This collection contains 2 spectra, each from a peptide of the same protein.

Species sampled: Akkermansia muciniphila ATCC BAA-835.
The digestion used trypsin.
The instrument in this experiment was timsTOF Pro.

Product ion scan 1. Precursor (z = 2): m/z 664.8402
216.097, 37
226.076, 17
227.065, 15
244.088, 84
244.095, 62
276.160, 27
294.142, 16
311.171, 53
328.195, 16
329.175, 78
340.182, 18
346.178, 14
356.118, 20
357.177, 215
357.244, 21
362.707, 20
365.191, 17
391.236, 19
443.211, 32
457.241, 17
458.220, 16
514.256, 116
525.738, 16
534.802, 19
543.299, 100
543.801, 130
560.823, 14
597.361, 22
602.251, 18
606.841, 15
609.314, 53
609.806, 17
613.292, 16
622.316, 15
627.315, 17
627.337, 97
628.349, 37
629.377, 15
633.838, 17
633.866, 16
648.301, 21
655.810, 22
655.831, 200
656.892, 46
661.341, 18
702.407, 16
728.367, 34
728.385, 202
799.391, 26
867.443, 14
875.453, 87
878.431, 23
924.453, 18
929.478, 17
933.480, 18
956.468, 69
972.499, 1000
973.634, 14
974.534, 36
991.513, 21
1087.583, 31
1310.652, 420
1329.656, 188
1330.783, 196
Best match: QDIPFTLAMHR (confident)
Annotation:
ion	m/z
y8	972.499
b3	357.177
y6	728.385
precursor-H2O(2+)	655.831
y9(2+) iso1	543.801
y4	514.256
y9(2+)	543.299
y5	627.337
y7	875.453
a3	329.175
b2	244.095
a2	216.097
y3	443.211
int. PFTLAM	661.341
b2-NH3	227.065
int. PFT	346.178

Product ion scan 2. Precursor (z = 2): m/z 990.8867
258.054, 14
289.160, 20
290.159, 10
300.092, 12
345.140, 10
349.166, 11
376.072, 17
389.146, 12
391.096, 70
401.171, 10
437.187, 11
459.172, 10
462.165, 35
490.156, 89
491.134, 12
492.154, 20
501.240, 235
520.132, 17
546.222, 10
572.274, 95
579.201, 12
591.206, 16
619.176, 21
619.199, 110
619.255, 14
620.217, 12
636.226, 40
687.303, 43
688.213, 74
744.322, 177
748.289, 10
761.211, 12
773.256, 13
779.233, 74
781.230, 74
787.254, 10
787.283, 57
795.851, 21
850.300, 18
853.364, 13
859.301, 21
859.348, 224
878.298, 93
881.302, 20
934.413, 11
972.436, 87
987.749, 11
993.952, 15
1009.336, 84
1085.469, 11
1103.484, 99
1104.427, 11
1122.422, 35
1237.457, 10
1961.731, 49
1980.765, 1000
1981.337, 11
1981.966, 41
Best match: DC(cam)DVEC(cam)VMLDGDAPDGGR (confident)
Annotation:
ion	m/z
precursor	1980.765
y5	501.240
y9	859.348
y8	744.322
b5	619.199
y11	1103.484
y6	572.274
b7	878.298
b4	490.156
y10	972.436
b8	1009.336
b6	779.233
b3	391.096
y7	687.303
b9	1122.422
a4	462.165
y15(2+)	795.851
y3	289.160
a7	850.300
a5	591.206
b2-H2O	258.054
y16(2+)	853.364
b6-H2O	761.211
int. VEC(cam)	389.146
b9-H2O	1104.427
y11-H2O	1085.469
b10	1237.457

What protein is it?
Lipoate-protein ligase A-like protein (Amuc_1526, B2ULG0).

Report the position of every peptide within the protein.
QDIPFTLAMHR (93-103), DCDVECVMLDGDAPDGGR (129-146).

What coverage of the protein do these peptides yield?
The sequence coverage is 29 of 246 residues, equal to 12%.